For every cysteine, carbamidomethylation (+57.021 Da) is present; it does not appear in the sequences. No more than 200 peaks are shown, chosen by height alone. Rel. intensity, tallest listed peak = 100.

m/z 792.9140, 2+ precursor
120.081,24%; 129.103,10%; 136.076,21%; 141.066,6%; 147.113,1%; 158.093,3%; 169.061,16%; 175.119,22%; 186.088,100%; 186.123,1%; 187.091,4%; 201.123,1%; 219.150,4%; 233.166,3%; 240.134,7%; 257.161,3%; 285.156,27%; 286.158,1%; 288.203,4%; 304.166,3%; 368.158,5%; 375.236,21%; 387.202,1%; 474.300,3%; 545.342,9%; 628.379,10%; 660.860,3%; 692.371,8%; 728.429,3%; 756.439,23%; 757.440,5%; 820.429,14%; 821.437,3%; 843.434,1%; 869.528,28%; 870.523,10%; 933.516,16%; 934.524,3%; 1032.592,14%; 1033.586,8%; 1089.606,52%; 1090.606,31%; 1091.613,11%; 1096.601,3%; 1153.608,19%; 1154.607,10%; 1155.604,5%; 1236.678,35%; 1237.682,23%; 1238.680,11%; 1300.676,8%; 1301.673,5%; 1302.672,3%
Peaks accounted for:
ion	m/z
y1	175.119
y2	288.203
y3	375.236
y4	474.300
y5	545.342
y6	692.371
y7	820.429
y8	933.516
y10	1153.608
y11	1300.676
b2	186.088
b3	285.156
y6-CH4SO	628.379
y7-CH4SO	756.439
y8-CH4SO	869.528
y9-CH4SO	1032.592
y10-CH4SO	1089.606
y11-CH4SO	1236.678
b2-NH3	169.061
a2	158.093
a3	257.161
int(SI)	201.123
int(VFG)	304.166
int(FGY)	368.158
imm F	120.081
imm Y	136.076
b2 M+1	187.091
b3 M+1	286.158
y7-CH4SO M+1	757.440
y7 M+1	821.437
y8 M+1	934.524
y9-CH4SO M+1	1033.586
y10-CH4SO M+1	1090.606
y10-CH4SO M+2	1091.613
y10 M+1	1154.607
y10 M+2	1155.604
y11-CH4SO M+1	1237.682
y11-CH4SO M+2	1238.680
y11 M+1	1301.673
y11 M+2	1302.672
Candidates, best first: {"ANVFGYLQM[+15.9949]AVSIR": "99%"}
PTMs: oxidation on M9
Elemental formula: C71H113N19O20S
Monoisotopic mass: 1583.8130 Da
Precursor error: +0.3 ppm
Share of listed intensity explained: 92%
Source protein: Uncharacterized protein (LmxM_10_0380_1, E8NHQ5)

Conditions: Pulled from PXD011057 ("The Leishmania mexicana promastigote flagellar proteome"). The specimen is from Leishmania mexicana MHOM/GT/2001/U1103. The study defines the protein composition of the Leishmania mexicana promastigote flagellum. Promastigotes were deflagellated by calcium shock and mechanical shearing; isolated flagella and deflagellated cell bodies were each split into detergent-soluble and detergent-insoluble fractions, and the four fractions were compared by label-free spectral index quantitation (SINQ) to find proteins enriched in each. Sample conditions: run type: fraction series; time: promastigote stage; material: deflagellated cell bodies; extract: detergent-soluble (1% octylglucoside supernatant); fraction: gel slice 3. Proteolytic enzyme: trypsin. The spectra were recorded on Q Exactive.